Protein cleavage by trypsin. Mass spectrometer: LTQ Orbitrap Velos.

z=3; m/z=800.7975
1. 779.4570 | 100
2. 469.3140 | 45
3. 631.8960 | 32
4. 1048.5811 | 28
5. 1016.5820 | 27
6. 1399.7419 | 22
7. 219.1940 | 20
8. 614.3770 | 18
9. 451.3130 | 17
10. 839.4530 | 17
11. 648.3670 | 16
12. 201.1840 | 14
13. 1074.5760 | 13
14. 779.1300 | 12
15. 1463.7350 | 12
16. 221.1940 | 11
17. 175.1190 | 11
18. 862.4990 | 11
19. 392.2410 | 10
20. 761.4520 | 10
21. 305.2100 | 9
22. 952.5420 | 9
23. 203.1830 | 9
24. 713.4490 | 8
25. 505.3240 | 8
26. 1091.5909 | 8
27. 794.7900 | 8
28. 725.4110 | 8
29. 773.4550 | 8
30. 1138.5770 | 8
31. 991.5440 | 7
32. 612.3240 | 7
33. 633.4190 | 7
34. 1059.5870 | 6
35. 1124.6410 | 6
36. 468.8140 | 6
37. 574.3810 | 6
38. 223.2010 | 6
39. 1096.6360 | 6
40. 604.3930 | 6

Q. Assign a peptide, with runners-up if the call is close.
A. [iTRAQ8plex]-SLK[iTRAQ8plex]PLDM[Oxidation]ETITTSLAR
Match confidence: confident

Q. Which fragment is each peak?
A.
  175.1190 y1
  305.2100 cleaved tag
  392.2410 b1
  469.3140 b3^2+
  505.3240 b2
  574.3810 b5^2+
  631.8960 b6^2+
  648.3670 y6
  761.4520 y7
  779.4570 precursor-64^3+
  794.7900 precursor-18^3+
  862.4990 y8
  991.5440 y9
  1074.5760 y10-64
  1138.5770 y10
  1399.7419 y13-64
  1463.7350 y13

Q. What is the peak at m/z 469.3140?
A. Peak at m/z 469.3140, assigned b3^2+: the first 3 residues (SLK), charge 2+.